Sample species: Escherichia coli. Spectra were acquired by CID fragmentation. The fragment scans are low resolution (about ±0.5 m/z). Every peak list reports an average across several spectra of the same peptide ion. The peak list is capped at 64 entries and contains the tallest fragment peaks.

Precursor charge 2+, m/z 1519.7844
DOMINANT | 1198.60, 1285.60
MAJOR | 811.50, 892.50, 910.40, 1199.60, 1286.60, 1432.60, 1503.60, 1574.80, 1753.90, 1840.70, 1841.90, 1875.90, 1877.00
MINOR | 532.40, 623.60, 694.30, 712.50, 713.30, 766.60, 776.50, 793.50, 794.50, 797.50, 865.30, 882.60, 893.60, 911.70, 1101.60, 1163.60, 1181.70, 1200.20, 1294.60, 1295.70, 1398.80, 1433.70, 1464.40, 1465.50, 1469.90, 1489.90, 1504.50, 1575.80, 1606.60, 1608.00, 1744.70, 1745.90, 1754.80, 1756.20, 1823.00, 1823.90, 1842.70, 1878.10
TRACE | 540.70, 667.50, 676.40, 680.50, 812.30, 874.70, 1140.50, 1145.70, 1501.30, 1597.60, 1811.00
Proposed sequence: SGVGGGILAVVPGVMGIAAFSPPLDEDGNSVR
Confidence: 0.90
Could also be: none
Theoretical neutral mass: 3037.5543 Da; Intensity explained: 75%
Annotated peaks: y5 at 532.40, y7 at 776.50, y10 at 1101.60, y11 at 1198.60, y12 at 1285.60, y13 at 1432.60, y14 at 1503.60, y15 at 1574.80, y17 at 1744.70, y18 at 1875.90, b9 at 712.50, b10 at 811.50, b11 at 910.40, b14 at 1163.60, b15 at 1294.60, b19 at 1606.60, b20 at 1753.90, b21 at 1840.70, b9-H2O at 694.30, b10-H2O at 793.50, b11-H2O at 892.50, b14-H2O at 1145.70, b21-H2O at 1823.00, a11 at 882.60, b10-H2O isotope at 794.50, b11-H2O isotope at 893.60, y11 isotope at 1199.60, y12 isotope at 1286.60, b15 isotope at 1295.70, y13 isotope at 1433.70, y14 isotope at 1504.50, y15 isotope at 1575.80, b20 isotope at 1754.80, b21-H2O isotope at 1823.90, y18 isotope at 1877.00